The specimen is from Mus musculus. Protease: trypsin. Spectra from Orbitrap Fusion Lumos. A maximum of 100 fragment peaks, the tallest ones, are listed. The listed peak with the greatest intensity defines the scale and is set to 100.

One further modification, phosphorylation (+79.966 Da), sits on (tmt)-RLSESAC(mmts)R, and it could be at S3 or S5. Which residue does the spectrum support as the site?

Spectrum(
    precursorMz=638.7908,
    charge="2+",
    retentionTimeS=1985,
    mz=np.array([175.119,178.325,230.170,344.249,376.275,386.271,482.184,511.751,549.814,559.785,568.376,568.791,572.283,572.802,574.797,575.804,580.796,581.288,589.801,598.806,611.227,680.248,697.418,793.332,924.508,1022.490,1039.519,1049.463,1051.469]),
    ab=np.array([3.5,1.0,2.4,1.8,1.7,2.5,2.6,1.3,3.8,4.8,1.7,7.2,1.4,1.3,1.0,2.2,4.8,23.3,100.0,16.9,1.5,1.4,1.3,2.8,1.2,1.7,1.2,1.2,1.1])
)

Judged by y4 at 482.184 and y5 at 611.227, the fit is to S3 and not to S5. Site: S3. Peptide: (tmt)-RLS(ph)ESAC(mmts)R.

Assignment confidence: near certain, 99%
Fragment ions:
m/z 175.119: y1
m/z 230.170: whole tag
m/z 386.271: b1
m/z 482.184: y4
m/z 568.376: b3-98
m/z 589.801: precursor-98^2+
m/z 611.227: y5
m/z 680.248: y6-98
m/z 697.418: b4-98
m/z 793.332: y7-98